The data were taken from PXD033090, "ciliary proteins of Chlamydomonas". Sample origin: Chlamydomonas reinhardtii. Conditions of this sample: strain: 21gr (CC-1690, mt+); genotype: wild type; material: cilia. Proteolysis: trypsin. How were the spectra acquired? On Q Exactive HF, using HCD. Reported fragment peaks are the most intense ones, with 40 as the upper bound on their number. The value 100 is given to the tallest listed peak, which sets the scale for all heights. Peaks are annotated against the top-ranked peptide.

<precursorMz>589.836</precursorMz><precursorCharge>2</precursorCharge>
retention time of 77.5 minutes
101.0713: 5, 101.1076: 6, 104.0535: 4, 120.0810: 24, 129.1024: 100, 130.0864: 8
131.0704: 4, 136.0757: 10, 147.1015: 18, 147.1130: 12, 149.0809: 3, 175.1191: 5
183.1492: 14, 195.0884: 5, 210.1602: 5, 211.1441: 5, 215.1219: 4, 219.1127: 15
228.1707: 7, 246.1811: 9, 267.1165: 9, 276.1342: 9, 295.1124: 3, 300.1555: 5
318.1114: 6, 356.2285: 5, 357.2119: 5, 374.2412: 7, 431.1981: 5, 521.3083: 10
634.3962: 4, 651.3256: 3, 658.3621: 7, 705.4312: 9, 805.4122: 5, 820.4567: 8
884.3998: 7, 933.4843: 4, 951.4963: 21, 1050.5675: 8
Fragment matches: immonium Q = 101.0713, a_1 = 101.1076, immonium M = 104.0535, immonium F = 120.0810, y_1-H2O = 129.1024, y_1-NH3 = 130.0864, y_1 = 147.1130, b_2-H2O = 210.1602, b_2-NH3 = 211.1441, b_2 = 228.1707, y_2 = 246.1811, int. FQ = 276.1342, int. DAL = 300.1555, int. MDA = 318.1114, y_3-H2O = 356.2285, y_3-NH3 = 357.2119, y_3 = 374.2412, int. MDAL = 431.1981, y_4 = 521.3083, y_5 = 634.3962, b_6 = 658.3621, y_6 = 705.4312, y_7 = 820.4567, b_8 = 933.4843, y_8 = 951.4963, y_9 = 1050.5675
Proposed peptide: KVMDALFQVK
How sure: firm, 99%
Modified residues: none | Share of listed intensity explained: 74% | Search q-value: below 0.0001 | Observed mass: 1177.657 Da | Residues whose order the peaks leave open: none